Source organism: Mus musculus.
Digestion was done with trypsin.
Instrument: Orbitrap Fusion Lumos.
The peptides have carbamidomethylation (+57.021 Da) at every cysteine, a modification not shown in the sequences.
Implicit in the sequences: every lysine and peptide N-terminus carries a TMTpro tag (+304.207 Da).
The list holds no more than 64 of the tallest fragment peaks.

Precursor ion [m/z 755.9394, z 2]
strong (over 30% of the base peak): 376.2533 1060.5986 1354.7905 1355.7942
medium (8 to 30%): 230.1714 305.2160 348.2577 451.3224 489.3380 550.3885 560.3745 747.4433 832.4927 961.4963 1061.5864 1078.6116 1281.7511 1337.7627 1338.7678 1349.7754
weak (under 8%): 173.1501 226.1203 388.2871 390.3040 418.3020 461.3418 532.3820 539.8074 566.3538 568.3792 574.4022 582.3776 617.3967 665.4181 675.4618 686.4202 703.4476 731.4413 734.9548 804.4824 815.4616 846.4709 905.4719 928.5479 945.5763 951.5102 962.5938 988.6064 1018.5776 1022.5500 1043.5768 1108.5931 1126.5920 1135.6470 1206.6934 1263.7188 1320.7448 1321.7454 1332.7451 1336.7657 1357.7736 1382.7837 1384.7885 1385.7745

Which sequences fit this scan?
AIAGNDDVK
Estimated probability: 0.99

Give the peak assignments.
  451.3224 y1+
  550.3885 y2+
  665.4181 y3+
  951.5102 y6+
  1022.5500 y7+
  376.2533 b1+
  489.3380 b2+
  560.3745 b3+
  617.3967 b4+
  731.4413 b5+
  846.4709 b6+
  961.4963 b7+
  348.2577 a1+
  461.3418 a2+
  532.3820 a3+
  703.4476 a5+
  305.2160 whole tag

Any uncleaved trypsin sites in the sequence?
It has none.

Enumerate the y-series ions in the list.
y1, y2, y3, y6 and y7.

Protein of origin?
Armadillo repeat-containing protein 6 (Armc6, Q8BNU0), residues 320 to 328.